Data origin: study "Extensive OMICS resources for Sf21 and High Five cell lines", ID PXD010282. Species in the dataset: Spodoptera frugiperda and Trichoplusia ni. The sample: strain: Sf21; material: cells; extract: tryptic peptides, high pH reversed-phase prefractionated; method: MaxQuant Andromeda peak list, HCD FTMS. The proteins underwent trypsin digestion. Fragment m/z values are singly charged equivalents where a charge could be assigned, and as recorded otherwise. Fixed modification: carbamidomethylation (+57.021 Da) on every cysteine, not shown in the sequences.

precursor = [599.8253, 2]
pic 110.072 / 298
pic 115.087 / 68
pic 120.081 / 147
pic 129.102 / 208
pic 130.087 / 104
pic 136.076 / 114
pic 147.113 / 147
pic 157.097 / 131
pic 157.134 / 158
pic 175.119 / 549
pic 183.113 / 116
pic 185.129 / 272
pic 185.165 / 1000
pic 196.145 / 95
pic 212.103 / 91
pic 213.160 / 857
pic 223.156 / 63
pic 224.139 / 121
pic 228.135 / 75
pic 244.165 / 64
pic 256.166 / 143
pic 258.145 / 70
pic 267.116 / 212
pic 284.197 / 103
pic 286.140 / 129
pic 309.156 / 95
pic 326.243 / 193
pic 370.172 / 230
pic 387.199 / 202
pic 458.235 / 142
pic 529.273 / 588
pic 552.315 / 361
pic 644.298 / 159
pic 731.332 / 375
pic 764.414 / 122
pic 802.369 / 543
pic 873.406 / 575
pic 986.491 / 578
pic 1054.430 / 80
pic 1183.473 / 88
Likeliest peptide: LVLAASDAAPDR
ID confidence: very strong
Close rivals: none close
Modifications: none | Precursor mass error: +0.6 ppm | Explained intensity: 69% | Protein's organism: Spodoptera frugiperda | Neutral mass: 1197.636 Da
Ions assigned: 185.17 -> a2, 213.16 -> b2, 529.27 -> y5, 986.49 -> y10, 873.41 -> y9, 175.12 -> y1, 802.37 -> y8, 731.33 -> y7, 185.13 -> int. LA, 370.17 -> y3-NH3, 387.20 -> y3, 326.24 -> b3, 644.30 -> y6, 157.13 -> int. LA-CO, 256.17 -> int. LAA, 458.24 -> y4, 284.20 -> int. VLA